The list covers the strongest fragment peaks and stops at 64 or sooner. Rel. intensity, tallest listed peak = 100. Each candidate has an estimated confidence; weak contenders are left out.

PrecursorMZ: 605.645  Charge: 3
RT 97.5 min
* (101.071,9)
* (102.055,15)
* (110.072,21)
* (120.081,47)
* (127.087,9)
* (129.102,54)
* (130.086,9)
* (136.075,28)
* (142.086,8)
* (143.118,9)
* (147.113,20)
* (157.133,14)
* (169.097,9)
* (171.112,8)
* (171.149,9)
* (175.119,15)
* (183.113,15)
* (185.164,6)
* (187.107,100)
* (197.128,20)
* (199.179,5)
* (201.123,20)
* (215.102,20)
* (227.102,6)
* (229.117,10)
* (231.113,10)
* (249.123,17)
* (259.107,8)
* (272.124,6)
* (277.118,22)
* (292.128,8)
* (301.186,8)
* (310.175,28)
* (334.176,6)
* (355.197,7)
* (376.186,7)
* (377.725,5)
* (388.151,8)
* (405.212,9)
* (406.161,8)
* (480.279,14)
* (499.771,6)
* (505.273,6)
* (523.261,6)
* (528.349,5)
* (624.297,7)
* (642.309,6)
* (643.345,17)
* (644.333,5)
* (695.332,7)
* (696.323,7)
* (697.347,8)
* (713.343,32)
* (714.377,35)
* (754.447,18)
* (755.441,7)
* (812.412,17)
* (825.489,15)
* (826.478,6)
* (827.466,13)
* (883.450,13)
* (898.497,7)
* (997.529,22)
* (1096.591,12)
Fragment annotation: 147.11 (y1 +K); 301.19 (y3 +GP); 528.35 (y5 +KV); 754.45 (y7 +PE); 377.73 (y7++); 997.53 (y10 +GDA); 1096.59 (y11 +V); 215.10 (b2 +DV); 129.10 (y1-H2O); 130.09 (y1-NH3); 187.11 (a2); 272.12 (int VGD); 355.20 (int PEK); 376.19 (int VEF); 388.15 (int EFE-H2O); 406.16 (int EFE); 102.06 (E immonium); 120.08 (F immonium)
Suggested sequence: DVEFEVVGDAPEKVGPK
Confidence: firm
Elemental formula: C81H127N19O28; Bond coverage: 7 of 16; Protein: SUMO-activating enzyme subunit 2 (UBA2, Q9UBT2); Protein positions: 541-557; Taxon: Homo sapiens

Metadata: Sample origin: Homo sapiens. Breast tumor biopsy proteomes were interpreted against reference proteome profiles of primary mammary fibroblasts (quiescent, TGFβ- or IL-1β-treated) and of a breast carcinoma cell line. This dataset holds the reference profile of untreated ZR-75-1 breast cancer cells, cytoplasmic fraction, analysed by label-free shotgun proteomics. The sample: strain: ZR-75-1; material: cultured breast cancer cells; health: breast carcinoma cell line; method: label-free LC-MS/MS, Q Exactive. Protease: trypsin. Fragmentation was done with HCD.